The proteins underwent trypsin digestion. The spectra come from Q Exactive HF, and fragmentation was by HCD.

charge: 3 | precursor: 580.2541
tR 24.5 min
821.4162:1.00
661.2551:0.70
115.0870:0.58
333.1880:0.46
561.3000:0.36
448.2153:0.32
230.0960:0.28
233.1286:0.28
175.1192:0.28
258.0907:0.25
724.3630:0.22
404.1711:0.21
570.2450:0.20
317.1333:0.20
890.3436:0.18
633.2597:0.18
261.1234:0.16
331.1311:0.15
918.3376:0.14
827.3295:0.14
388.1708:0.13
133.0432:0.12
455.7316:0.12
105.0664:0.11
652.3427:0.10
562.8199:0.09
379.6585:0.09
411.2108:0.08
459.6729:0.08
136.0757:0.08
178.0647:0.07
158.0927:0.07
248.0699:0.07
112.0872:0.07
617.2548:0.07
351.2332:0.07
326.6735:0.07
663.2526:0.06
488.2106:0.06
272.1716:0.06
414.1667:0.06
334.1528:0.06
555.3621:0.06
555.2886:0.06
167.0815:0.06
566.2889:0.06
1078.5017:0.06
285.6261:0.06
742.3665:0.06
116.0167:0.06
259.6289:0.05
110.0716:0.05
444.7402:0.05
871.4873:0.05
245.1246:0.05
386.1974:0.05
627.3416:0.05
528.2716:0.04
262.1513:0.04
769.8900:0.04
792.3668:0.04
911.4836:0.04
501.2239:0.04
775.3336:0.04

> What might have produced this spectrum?
SC[+57.0215]RPC[+57.0215]PC[+57.0215]PYIDASR - firm

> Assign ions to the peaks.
{"175.1192": "y1", "262.1513": "y2", "333.1880": "y3", "448.2153": "y4", "561.3000": "y5", "724.3630": "y6", "821.4162": "y7", "411.2108": "y7(2+)", "1078.5017": "y9", "248.0699": "b2", "404.1711": "b3", "501.2239": "b4", "661.2551": "b5", "331.1311": "b5(2+)", "379.6585": "b6(2+)", "918.3376": "b7", "459.6729": "b7(2+)", "158.0927": "y1-NH3", "245.1246": "y2-NH3", "633.2597": "a5", "890.3436": "a7", "230.0960": "int. PC[+57.0215]-CO", "233.1286": "int. PY-CO", "258.0907": "int. PC[+57.0215]", "261.1234": "int. PY", "112.0872": "imm(R-NH3)", "133.0432": "imm(C(cam))", "136.0757": "imm(Y)"}

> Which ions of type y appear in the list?
y1, y2, y3, y4, y5, y6, y7 and y9.

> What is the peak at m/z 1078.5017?
Identity of m/z 1078.5017: y9 - the last 9 residues (PCPYIDASR), charge 1+.

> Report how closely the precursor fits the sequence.
The calculated value is m/z 580.2535, and the resulting error is +1.1 ppm.